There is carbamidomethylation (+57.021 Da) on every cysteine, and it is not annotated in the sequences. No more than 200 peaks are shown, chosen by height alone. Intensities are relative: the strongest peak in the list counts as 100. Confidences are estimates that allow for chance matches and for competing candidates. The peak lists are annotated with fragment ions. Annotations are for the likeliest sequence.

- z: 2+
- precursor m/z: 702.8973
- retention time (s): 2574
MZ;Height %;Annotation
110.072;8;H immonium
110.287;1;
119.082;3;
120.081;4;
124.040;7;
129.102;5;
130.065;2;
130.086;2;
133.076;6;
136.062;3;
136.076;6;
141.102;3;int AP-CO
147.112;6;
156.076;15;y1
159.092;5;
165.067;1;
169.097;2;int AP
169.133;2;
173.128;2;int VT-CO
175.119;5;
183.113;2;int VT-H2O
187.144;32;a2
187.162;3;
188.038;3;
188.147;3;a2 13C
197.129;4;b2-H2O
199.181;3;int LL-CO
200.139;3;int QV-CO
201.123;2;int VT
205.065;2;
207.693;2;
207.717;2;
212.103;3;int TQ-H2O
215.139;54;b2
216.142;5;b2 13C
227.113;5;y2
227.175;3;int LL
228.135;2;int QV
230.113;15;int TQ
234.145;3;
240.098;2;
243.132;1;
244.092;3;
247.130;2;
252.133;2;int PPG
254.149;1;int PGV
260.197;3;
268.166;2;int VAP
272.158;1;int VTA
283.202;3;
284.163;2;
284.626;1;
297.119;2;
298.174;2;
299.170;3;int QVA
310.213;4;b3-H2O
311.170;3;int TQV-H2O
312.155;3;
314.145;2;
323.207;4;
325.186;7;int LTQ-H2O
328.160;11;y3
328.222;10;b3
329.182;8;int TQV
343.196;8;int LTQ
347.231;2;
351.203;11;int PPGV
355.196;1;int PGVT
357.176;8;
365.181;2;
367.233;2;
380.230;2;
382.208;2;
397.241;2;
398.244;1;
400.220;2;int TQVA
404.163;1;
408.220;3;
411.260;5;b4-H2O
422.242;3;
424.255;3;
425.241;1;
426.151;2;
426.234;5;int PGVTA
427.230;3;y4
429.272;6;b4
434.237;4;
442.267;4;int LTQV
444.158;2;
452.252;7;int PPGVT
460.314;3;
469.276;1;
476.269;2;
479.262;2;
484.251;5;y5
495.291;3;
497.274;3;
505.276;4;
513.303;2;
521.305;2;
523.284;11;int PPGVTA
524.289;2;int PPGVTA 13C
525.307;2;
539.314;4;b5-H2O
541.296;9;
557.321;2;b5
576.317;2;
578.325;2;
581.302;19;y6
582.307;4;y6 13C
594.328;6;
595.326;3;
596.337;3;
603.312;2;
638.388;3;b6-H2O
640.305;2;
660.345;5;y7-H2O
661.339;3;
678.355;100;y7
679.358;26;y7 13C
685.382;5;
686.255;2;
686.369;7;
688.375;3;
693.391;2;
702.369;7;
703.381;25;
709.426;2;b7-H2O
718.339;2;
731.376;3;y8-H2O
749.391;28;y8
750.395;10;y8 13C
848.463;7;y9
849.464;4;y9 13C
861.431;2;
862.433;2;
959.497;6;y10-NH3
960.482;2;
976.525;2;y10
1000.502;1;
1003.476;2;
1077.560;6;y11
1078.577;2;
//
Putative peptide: TLLTQVAPPGVTAH - almost certain
Modifications: none | Theoretical neutral mass: 1403.7773 Da | Neutral mass: 1403.780 Da | Stretches of unproven order: T1-L2

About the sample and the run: Proteolytic enzyme: trypsin. Run on Q Exactive, fragmented with HCD.